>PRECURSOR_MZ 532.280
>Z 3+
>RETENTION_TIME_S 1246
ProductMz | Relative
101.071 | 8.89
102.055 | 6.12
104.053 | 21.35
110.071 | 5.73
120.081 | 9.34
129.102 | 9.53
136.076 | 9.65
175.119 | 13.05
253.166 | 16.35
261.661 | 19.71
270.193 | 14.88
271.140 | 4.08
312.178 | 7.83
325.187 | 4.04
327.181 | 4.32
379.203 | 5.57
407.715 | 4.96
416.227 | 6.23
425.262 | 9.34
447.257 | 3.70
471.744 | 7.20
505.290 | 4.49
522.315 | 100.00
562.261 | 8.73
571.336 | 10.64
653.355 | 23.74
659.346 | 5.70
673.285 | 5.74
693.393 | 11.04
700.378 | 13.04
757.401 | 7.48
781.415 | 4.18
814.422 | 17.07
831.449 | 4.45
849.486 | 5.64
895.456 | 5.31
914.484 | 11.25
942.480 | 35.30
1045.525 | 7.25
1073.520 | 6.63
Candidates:
#1 IRPGFEGGQMPLHR (confidence 99%)
Modifications: none | Share of listed intensity explained: 84%
Identified fragments:
175.119,y(1)
312.178,y(2)
425.262,y(3)
522.315,y(4)
261.661,y(4) 2+
653.355,y(5)
327.181,y(5) 2+
781.415,y(6)
895.456,y(8)
270.193,b(2)
571.336,b(5)
700.378,b(6)
757.401,b(7)
379.203,b(7) 2+
814.422,b(8)
407.715,b(8) 2+
942.480,b(9)
471.744,b(9) 2+
1073.520,b(10)
505.290,y(4)-NH3
253.166,b(2)-NH3
914.484,a(9)
1045.525,a(10)
101.071,immonium Q
102.055,immonium E
104.053,immonium M
110.071,immonium H
120.081,immonium F

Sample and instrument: organism=Akkermansia muciniphila ATCC BAA-835. Experimental condition: strain: MucT (ATCC BAA-835); material: cells; medium: basal medium; treatment: vehicle control; time: 21 h. Protease for the digest: trypsin. The fragmentation method was HCD, and the measurements were made on Orbitrap Exploris 480.